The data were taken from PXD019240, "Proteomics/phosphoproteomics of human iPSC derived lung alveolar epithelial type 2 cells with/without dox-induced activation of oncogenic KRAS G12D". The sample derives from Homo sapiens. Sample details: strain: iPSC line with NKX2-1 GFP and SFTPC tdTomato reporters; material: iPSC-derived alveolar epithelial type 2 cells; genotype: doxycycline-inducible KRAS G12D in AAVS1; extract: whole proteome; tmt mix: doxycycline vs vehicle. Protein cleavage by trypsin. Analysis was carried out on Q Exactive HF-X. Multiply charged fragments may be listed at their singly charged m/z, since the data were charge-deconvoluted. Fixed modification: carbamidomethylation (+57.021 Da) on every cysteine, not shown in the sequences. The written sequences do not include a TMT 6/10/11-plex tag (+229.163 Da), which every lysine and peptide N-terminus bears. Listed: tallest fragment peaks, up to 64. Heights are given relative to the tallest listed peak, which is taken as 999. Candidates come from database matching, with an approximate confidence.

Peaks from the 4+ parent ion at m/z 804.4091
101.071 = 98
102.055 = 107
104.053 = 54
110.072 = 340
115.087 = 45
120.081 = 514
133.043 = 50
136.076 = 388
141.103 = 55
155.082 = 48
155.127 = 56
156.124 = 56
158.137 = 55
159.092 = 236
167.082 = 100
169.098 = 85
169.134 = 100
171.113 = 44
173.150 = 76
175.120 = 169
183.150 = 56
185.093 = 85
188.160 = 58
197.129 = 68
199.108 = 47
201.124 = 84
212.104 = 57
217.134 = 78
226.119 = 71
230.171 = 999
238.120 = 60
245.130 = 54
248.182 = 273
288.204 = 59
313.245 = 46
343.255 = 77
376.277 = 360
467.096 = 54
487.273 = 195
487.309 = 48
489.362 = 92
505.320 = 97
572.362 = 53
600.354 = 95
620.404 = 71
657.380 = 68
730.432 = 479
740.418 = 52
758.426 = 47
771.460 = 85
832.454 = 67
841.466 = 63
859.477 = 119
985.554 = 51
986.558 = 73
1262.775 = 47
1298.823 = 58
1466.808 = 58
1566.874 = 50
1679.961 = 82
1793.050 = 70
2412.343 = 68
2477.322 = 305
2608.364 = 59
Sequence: DAAIGTTPFSTCSVGTWFTPSAPQEK [0.90]
Mods: only the fixed ones | Monoisotopic mass: 3213.6058 Da | Mass error: +0.5 ppm | Intensity explained: 48% | Cleavages seen: 9 of 25 | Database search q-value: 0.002 | Source protein: Sperm-associated antigen 5 (SPAG5, Q96R06) | Position in protein: 371-396 | Organism: Homo sapiens | Precursor neutral mass: 3213.607 Da | Residues the ladder does not order: D1-A3, P8-T19, P20-A22, P23-Q24
Assignments: 230.171 cleaved tag | 120.081 imm. F | 730.432 y4 | 376.277 y1 | 159.092 imm. W | 487.273 b3 | 859.477 b7 | 102.055 imm. E | 101.071 imm. Q | 505.320 y2 | 600.354 b4 | 657.380 b5 | 841.466 b7-H2O | 572.362 a4 | 740.418 b6-H2O | 985.554 y7 | 133.043 imm. C(cam) | 487.309 y2-H2O | 758.426 b6